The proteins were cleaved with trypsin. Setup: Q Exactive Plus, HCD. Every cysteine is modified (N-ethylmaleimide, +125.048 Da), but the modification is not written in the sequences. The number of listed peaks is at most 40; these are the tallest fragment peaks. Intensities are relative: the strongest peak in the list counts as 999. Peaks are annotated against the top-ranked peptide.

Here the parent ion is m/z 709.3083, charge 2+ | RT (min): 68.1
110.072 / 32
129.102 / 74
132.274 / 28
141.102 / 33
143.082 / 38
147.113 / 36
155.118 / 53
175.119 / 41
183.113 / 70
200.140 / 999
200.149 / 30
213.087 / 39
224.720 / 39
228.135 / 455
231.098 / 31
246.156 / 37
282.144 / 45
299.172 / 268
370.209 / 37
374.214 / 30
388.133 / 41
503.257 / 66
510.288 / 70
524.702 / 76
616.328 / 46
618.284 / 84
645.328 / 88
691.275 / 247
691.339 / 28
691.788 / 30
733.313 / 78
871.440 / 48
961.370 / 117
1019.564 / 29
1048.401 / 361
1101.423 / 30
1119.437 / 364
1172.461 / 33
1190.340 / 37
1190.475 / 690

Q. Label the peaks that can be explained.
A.
143.082 int AA
175.119 y1+
200.140 a2+
228.135 b2+
246.156 y2+
282.144 b3-NH3+
299.172 b3+
370.209 b4+
374.214 y3+
503.257 y4+
524.702 y8++
618.284 y5+
733.313 y6+
961.370 y7+
1048.401 y8+
1101.423 y9-H2O+
1119.437 y9+
1172.461 b10+
1190.475 y10+

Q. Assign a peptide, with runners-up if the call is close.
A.
- NIAASCDDEQAR (confidence 0.90)